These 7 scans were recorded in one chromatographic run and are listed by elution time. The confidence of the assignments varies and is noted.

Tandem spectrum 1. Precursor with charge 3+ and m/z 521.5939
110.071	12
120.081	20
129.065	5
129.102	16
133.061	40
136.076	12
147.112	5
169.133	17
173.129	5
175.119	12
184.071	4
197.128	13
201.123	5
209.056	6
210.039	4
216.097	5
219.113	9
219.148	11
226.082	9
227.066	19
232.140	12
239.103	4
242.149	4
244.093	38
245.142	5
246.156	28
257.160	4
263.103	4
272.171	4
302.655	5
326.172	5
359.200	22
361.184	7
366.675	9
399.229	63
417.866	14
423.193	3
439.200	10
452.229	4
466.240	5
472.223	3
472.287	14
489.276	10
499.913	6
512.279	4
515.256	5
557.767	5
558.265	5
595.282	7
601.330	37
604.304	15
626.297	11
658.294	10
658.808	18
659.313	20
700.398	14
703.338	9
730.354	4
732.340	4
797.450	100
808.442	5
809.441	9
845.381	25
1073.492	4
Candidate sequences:
  LREMEADLDKDAR via the M+1 peak - secure
Ions assigned:
110.071	12	n/a
120.081	20	n/a
129.065	5	n/a
129.102	16	n/a
133.061	40	n/a
136.076	12	n/a
147.112	5	n/a
169.133	17	n/a
173.129	5	n/a
175.119	12	y1
184.071	4	n/a
197.128	13	n/a
201.123	5	n/a
209.056	6	n/a
210.039	4	n/a
216.097	5	n/a
219.113	9	n/a
219.148	11	n/a
226.082	9	n/a
227.066	19	n/a
232.140	12	n/a
239.103	4	n/a
242.149	4	n/a
244.093	38	n/a
245.142	5	y4++
246.156	28	y2
257.160	4	n/a
263.103	4	n/a
272.171	4	n/a
302.655	5	y5++
326.172	5	n/a
359.200	22	y6++
361.184	7	y3
366.675	9	n/a
399.229	63	n/a
417.866	14	n/a
423.193	3	b7++
439.200	10	n/a
452.229	4	y8++
466.240	5	n/a
472.223	3	n/a
472.287	14	n/a
489.276	10	y4
499.913	6	n/a
512.279	4	n/a
515.256	5	p-H2O+++
557.767	5	n/a
558.265	5	n/a
595.282	7	n/a
601.330	37	n/a
604.304	15	y5
626.297	11	n/a
658.294	10	n/a
658.808	18	b11++
659.313	20	b5
700.398	14	n/a
703.338	9	n/a
730.354	4	b6
732.340	4	n/a
797.450	100	n/a
808.442	5	n/a
809.441	9	n/a
845.381	25	b7
1073.492	4	b9

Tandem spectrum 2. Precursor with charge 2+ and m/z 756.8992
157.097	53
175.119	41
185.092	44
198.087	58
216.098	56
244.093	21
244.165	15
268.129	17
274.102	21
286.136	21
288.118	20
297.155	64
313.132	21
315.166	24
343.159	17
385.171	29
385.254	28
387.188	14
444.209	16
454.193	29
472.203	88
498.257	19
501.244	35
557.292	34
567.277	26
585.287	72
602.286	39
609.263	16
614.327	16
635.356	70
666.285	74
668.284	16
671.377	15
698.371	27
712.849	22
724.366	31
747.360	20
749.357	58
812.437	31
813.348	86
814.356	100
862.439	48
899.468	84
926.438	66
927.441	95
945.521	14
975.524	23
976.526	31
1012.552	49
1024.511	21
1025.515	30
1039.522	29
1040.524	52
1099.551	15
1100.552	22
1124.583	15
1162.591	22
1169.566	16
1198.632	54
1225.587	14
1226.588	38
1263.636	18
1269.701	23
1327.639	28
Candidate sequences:
  (cam)-ASVWLSGNQQPLR - favoured
Ions assigned:
157.097	53	n/a
175.119	41	y1
185.092	44	n/a
198.087	58	b2-H2O
216.098	56	b2
244.093	21	n/a
244.165	15	n/a
268.129	17	n/a
274.102	21	n/a
286.136	21	n/a
288.118	20	n/a
297.155	64	b3-H2O
313.132	21	n/a
315.166	24	b3
343.159	17	n/a
385.171	29	n/a
385.254	28	y3
387.188	14	n/a
444.209	16	n/a
454.193	29	n/a
472.203	88	n/a
498.257	19	n/a
501.244	35	b4
557.292	34	n/a
567.277	26	n/a
585.287	72	n/a
602.286	39	n/a
609.263	16	n/a
614.327	16	b5
635.356	70	n/a
666.285	74	n/a
668.284	16	n/a
671.377	15	n/a
698.371	27	n/a
712.849	22	n/a
724.366	31	n/a
747.360	20	n/a
749.357	58	n/a
812.437	31	y7
813.348	86	n/a
814.356	100	n/a
862.439	48	n/a
899.468	84	y8
926.438	66	n/a
927.441	95	n/a
945.521	14	n/a
975.524	23	n/a
976.526	31	n/a
1012.552	49	y9
1024.511	21	n/a
1025.515	30	n/a
1039.522	29	n/a
1040.524	52	n/a
1099.551	15	n/a
1100.552	22	n/a
1124.583	15	n/a
1162.591	22	n/a
1169.566	16	n/a
1198.632	54	y10
1225.587	14	b11
1226.588	38	n/a
1263.636	18	n/a
1269.701	23	n/a
1327.639	28	n/a

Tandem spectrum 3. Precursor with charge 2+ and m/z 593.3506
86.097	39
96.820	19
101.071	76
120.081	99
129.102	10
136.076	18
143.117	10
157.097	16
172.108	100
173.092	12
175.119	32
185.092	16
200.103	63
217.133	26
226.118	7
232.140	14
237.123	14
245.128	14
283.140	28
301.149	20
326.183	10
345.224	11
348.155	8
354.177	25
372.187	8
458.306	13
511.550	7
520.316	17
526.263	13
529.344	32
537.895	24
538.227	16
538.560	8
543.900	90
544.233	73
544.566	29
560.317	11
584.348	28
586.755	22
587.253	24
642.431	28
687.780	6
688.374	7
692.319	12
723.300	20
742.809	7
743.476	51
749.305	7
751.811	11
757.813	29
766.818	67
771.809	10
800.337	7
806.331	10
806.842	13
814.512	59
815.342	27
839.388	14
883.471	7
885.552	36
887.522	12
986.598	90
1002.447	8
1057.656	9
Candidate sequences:
  (cam)-AATAATIALLGR - favoured
Ions assigned:
86.097	39	L/I immonium
96.820	19	n/a
101.071	76	a1
120.081	99	n/a
129.102	10	n/a
136.076	18	n/a
143.117	10	n/a
157.097	16	n/a
172.108	100	a2
173.092	12	internal AT
175.119	32	y1
185.092	16	n/a
200.103	63	b2
217.133	26	n/a
226.118	7	n/a
232.140	14	y2
237.123	14	n/a
245.128	14	n/a
283.140	28	b3-H2O
301.149	20	b3
326.183	10	n/a
345.224	11	y3
348.155	8	n/a
354.177	25	b4-H2O
372.187	8	b4
458.306	13	y4
511.550	7	n/a
520.316	17	y11-H2O++
526.263	13	b6-H2O
529.344	32	y5
537.895	24	n/a
538.227	16	n/a
538.560	8	n/a
543.900	90	n/a
544.233	73	n/a
544.566	29	n/a
560.317	11	n/a
584.348	28	p-H2O++
586.755	22	n/a
587.253	24	n/a
642.431	28	y6
687.780	6	n/a
688.374	7	n/a
692.319	12	n/a
723.300	20	n/a
742.809	7	n/a
743.476	51	y7
749.305	7	n/a
751.811	11	n/a
757.813	29	n/a
766.818	67	n/a
771.809	10	n/a
800.337	7	n/a
806.331	10	n/a
806.842	13	n/a
814.512	59	y8
815.342	27	n/a
839.388	14	n/a
883.471	7	n/a
885.552	36	y9
887.522	12	n/a
986.598	90	y10
1002.447	8	n/a
1057.656	9	n/a

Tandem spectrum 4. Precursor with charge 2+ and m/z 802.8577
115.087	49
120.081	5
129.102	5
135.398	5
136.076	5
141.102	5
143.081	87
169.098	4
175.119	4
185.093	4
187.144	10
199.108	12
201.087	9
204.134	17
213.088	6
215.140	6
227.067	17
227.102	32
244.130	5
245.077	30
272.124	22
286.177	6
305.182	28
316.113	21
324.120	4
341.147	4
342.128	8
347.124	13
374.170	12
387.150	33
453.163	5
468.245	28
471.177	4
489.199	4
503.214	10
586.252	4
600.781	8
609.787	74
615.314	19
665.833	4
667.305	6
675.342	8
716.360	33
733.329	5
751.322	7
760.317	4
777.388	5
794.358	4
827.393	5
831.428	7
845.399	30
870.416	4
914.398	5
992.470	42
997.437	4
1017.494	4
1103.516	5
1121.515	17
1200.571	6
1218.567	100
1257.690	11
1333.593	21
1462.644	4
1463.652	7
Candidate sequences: not identified

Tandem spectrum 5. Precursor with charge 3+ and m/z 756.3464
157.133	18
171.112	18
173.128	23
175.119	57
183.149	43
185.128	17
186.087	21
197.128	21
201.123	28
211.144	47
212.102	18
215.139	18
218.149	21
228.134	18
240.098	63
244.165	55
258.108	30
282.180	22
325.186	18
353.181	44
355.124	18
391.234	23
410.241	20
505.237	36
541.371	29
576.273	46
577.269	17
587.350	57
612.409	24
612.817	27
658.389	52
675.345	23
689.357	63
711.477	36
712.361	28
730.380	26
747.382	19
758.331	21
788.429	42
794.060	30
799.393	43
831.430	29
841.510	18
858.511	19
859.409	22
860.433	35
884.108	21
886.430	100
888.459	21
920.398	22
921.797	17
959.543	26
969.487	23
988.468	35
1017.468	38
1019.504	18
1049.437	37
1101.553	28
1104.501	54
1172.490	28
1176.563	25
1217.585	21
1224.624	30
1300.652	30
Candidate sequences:
  AADGDVDLYELSMSSSFSFPK via the M+1 peak - secure
Ions assigned:
157.133	18	n/a
171.112	18	n/a
173.128	23	n/a
175.119	57	n/a
183.149	43	n/a
185.128	17	n/a
186.087	21	n/a
197.128	21	n/a
201.123	28	n/a
211.144	47	n/a
212.102	18	n/a
215.139	18	n/a
218.149	21	n/a
228.134	18	n/a
240.098	63	b3-H2O
244.165	55	y2
258.108	30	b3
282.180	22	n/a
325.186	18	n/a
353.181	44	n/a
355.124	18	n/a
391.234	23	y3
410.241	20	n/a
505.237	36	n/a
541.371	29	n/a
576.273	46	n/a
577.269	17	n/a
587.350	57	n/a
612.409	24	n/a
612.817	27	n/a
658.389	52	n/a
675.345	23	n/a
689.357	63	n/a
711.477	36	n/a
712.361	28	y6
730.380	26	n/a
747.382	19	n/a
758.331	21	n/a
788.429	42	n/a
794.060	30	n/a
799.393	43	y7
831.430	29	n/a
841.510	18	n/a
858.511	19	n/a
859.409	22	n/a
860.433	35	n/a
884.108	21	n/a
886.430	100	y8
888.459	21	n/a
920.398	22	b9
921.797	17	n/a
959.543	26	n/a
969.487	23	n/a
988.468	35	n/a
1017.468	38	y9
1019.504	18	n/a
1049.437	37	b10
1101.553	28	n/a
1104.501	54	y10
1172.490	28	n/a
1176.563	25	n/a
1217.585	21	y11
1224.624	30	n/a
1300.652	30	n/a

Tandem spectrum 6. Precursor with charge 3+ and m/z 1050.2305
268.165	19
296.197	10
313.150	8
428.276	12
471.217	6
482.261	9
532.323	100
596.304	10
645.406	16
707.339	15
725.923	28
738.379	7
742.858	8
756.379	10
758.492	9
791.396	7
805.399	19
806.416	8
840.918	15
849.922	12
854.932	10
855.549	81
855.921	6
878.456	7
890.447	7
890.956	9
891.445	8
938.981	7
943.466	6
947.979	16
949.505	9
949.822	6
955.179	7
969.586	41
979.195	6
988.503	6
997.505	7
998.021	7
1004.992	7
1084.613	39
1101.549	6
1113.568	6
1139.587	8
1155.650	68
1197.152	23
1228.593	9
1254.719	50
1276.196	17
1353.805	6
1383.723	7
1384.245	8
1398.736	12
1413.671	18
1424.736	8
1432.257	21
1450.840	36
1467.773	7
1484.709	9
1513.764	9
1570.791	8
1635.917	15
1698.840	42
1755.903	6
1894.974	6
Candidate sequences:
  LTAPSQGTPIRFEN(deam)GQPVVADNPIIPFIR - secure
Mass error: -0.6 ppm
Ions assigned:
268.165	19	b3-H2O
296.197	10	internal PVV
313.150	8	internal PSQ
428.276	12	y7++
471.217	6	internal PSQGT
482.261	9	internal PVVAD
532.323	100	y4
596.304	10	internal PVVADN
645.406	16	y5
707.339	15	n/a
725.923	28	y13++
738.379	7	b8-H2O
742.858	8	n/a
756.379	10	n/a
758.492	9	y6
791.396	7	n/a
805.399	19	n/a
806.416	8	n/a
840.918	15	b16-H2O++
849.922	12	b16++
854.932	10	n/a
855.549	81	y7
855.921	6	n/a
878.456	7	n/a
890.447	7	n/a
890.956	9	n/a
891.445	8	n/a
938.981	7	b18-H2O++
943.466	6	n/a
947.979	16	b18++
949.505	9	b10-NH3
949.822	6	n/a
955.179	7	y26+++
969.586	41	y8
979.195	6	n/a
988.503	6	n/a
997.505	7	n/a
998.021	7	n/a
1004.992	7	n/a
1084.613	39	y9
1101.549	6	n/a
1113.568	6	n/a
1139.587	8	n/a
1155.650	68	y10
1197.152	23	y21++
1228.593	9	n/a
1254.719	50	y11
1276.196	17	y23++
1353.805	6	n/a
1383.723	7	y25++
1384.245	8	n/a
1398.736	12	b13
1413.671	18	n/a
1424.736	8	n/a
1432.257	21	y26++
1450.840	36	y13
1467.773	7	y27++
1484.709	9	n/a
1513.764	9	b14
1570.791	8	b15
1635.917	15	y15
1698.840	42	b16
1755.903	6	n/a
1894.974	6	b18

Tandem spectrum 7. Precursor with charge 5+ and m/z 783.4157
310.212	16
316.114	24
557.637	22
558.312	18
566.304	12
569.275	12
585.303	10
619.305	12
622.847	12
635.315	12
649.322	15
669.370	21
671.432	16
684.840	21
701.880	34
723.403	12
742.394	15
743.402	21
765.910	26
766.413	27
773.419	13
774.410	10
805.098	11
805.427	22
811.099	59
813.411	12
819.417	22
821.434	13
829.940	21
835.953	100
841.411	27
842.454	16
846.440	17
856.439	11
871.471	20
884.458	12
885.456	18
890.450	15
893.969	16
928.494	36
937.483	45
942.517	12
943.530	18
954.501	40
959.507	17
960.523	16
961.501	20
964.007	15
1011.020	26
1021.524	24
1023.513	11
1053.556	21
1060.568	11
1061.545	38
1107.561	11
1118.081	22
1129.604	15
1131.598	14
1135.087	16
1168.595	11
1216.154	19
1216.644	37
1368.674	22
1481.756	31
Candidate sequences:
  LRDQGVN(deam)GLVDEALPVLTFSQQQSALAVAAHLAHADR via the M+1 peak - probable
Ions assigned:
310.212	16	internal LPV
316.114	24	internal DEA
557.637	22	n/a
558.312	18	n/a
566.304	12	y11++
569.275	12	y5
585.303	10	n/a
619.305	12	n/a
622.847	12	y12++
635.315	12	n/a
649.322	15	b12++
669.370	21	b6
671.432	16	n/a
684.840	21	b13++
701.880	34	y14++
723.403	12	n/a
742.394	15	n/a
743.402	21	n/a
765.910	26	y15++
766.413	27	y15++ 13C
773.419	13	n/a
774.410	10	n/a
805.098	11	n/a
805.427	22	n/a
811.099	59	y23+++
813.411	12	n/a
819.417	22	y7
821.434	13	y16-NH3++
829.940	21	y16++
835.953	100	n/a
841.411	27	b8
842.454	16	n/a
846.440	17	n/a
856.439	11	n/a
871.471	20	n/a
884.458	12	n/a
885.456	18	y17-NH3++
890.450	15	y8
893.969	16	y17++
928.494	36	n/a
937.483	45	y18++
942.517	12	n/a
943.530	18	n/a
954.501	40	b9
959.507	17	n/a
960.523	16	n/a
961.501	20	y9
964.007	15	n/a
1011.020	26	y19++
1021.524	24	n/a
1023.513	11	n/a
1053.556	21	b10
1060.568	11	y10
1061.545	38	y20++
1107.561	11	n/a
1118.081	22	y21++
1129.604	15	n/a
1131.598	14	y11
1135.087	16	n/a
1168.595	11	b11
1216.154	19	y23++
1216.644	37	n/a
1368.674	22	b13
1481.756	31	b14

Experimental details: Sample conditions: organism: Synechococcus; treatment: uninfected. Protein digestion was performed with trypsin. Fragmentation was carried out by HCD, with Q Exactive as the instrument.